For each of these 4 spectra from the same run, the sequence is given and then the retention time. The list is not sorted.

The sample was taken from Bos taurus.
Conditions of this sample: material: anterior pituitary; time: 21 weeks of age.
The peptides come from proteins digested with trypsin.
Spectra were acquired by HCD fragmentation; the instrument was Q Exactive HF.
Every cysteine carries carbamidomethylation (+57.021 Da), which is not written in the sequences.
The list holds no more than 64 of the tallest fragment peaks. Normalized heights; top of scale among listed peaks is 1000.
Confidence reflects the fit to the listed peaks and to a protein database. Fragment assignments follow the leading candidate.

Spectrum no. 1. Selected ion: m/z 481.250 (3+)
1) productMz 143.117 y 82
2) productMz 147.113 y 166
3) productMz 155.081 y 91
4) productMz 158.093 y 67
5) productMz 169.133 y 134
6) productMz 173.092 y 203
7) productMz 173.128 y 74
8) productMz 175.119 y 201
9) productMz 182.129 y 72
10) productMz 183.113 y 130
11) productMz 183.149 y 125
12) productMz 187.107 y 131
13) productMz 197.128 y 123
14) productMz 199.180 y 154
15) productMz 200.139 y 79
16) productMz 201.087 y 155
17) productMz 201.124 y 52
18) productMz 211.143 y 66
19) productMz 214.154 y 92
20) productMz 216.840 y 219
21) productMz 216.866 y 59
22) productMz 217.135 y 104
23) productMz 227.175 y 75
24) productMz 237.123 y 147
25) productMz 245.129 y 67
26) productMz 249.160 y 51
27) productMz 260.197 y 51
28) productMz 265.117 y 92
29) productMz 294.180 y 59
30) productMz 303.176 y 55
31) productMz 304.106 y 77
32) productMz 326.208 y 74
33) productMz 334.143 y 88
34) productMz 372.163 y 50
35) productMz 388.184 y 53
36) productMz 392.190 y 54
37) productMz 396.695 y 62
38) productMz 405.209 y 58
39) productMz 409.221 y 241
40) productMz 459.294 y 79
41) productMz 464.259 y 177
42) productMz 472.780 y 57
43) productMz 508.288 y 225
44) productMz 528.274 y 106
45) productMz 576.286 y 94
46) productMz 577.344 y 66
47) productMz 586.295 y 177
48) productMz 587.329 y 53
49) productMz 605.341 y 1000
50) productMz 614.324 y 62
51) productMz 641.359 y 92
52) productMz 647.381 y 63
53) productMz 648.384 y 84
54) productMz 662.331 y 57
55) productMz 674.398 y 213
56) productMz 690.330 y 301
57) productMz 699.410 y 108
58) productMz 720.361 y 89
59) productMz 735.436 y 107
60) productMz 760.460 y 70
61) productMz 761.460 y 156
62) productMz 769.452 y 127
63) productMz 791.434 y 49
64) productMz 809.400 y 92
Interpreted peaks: 175.119 y1+; 409.221 y3+; 508.288 y4+; 605.341 y5+; 303.176 y5++; 576.286 b4+; 690.330 b5+; 158.093 y1-NH3+; 392.190 y3-NH3+; 587.329 y5-H2O+
Peptide matches: {"YRQQNFPVFSR": "very strong"}
Recorded at 39.9 min

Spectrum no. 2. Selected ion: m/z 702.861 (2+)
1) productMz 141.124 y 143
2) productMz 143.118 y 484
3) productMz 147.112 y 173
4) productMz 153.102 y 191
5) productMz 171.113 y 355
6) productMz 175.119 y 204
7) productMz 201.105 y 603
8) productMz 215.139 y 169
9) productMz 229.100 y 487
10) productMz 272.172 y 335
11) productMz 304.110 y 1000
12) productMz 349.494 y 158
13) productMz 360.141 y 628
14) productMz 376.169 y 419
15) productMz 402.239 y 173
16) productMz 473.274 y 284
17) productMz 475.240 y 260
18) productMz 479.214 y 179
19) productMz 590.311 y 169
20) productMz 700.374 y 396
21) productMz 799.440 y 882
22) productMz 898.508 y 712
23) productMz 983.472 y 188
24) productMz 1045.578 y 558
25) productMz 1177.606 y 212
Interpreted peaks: 175.119 y1+; 272.172 y2+; 700.374 y6+; 799.440 y7+; 898.508 y8+; 1045.578 y9+; 229.100 b2+; 360.141 b3+; 201.105 a2+; 376.169 internal PMF; 475.240 internal PMFV
Peptide matches: {"MPMFVVNTNVPR": "very strong"}
Recorded at 67.1 min

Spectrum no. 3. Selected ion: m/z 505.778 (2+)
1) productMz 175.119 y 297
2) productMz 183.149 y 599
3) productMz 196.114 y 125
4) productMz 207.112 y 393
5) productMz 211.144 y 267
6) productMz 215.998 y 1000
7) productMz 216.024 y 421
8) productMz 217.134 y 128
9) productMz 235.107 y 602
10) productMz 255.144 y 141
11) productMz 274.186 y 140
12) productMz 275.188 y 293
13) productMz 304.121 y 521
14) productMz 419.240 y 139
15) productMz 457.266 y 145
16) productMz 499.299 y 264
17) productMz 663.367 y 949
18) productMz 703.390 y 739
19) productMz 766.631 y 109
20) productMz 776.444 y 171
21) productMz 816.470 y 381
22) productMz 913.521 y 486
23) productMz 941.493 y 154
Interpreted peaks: 175.119 y1+; 419.240 y3+; 663.367 y5+; 776.444 y6+; 235.107 b2+; 207.112 a2+
Peptide matches: {"YALPFLMR": "strong"}
Recorded at 82.2 min

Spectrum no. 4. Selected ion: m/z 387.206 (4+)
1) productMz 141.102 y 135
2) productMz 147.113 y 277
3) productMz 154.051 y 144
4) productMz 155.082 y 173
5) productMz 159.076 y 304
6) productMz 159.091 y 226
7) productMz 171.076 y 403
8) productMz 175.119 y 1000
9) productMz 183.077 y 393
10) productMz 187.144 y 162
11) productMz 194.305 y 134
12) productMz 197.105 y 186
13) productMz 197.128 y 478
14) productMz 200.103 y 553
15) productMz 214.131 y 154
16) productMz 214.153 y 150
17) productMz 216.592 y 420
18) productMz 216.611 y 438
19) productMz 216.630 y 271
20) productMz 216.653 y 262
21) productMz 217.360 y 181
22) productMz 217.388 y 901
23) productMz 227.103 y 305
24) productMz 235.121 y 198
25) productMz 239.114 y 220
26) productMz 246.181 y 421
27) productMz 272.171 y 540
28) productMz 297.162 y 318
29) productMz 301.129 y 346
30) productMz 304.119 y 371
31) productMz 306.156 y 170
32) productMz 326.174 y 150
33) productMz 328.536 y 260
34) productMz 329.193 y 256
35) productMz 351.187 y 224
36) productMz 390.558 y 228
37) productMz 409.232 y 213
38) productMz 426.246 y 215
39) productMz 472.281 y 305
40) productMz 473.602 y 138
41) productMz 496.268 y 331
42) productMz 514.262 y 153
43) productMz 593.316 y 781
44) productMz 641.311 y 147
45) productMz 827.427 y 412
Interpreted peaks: 175.119 y1+; 272.171 y2+; 409.232 y3+; 496.268 y4+; 593.316 y5+; 297.162 y5++; 827.427 y7+; 200.103 b2+; 183.077 b2-NH3+; 351.187 b7-H2O++; 306.156 internal PAH
Peptide matches: {"AQLPAHTPHPSHPR": "very strong"}
Recorded at 13.6 min